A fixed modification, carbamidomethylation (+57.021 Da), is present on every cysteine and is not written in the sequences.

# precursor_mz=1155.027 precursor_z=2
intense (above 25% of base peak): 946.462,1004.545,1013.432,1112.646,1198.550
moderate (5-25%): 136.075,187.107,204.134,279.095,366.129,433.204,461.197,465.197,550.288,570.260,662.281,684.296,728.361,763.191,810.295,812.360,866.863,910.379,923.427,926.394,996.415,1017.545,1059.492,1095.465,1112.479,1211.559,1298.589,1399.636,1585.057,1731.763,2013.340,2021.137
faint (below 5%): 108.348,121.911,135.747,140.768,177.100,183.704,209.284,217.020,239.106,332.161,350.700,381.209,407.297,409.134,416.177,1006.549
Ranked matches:
  VSYDLGSGMTSVVSNQNHNDGK [99%]
Elemental formula: C94H149N29O37S
Intensity explained: 39%
Bonds covered: 13 of 21
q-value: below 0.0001
Species: Mus musculus
Measured neutral mass: 2308.039 Da
Stretches of unproven order: V1-S2, Y3-D4, G6-M9, N19-D20, G21-K22
Identified fragments: 136.075: imm(Y); 187.107: b2; 204.134: y2; 332.161: b3-H2O; 366.129: int. SYD; 416.177: y4-NH3; 433.204: y4; 465.197: b4; 570.260: y5; 684.296: y6; 812.360: y7; 910.379: b9; 926.394: y8; 996.415: y9-NH3; 1013.432: y9; 1095.465: y10-NH3; 1211.559: y11; 1298.589: y12; 1399.636: y13; 1731.763: y17

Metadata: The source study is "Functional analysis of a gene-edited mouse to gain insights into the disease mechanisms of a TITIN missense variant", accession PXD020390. This one is from Mus musculus. Sample details: material: heart. The digest was prepared with trypsin. Measurements were performed with Q Exactive as the instrument.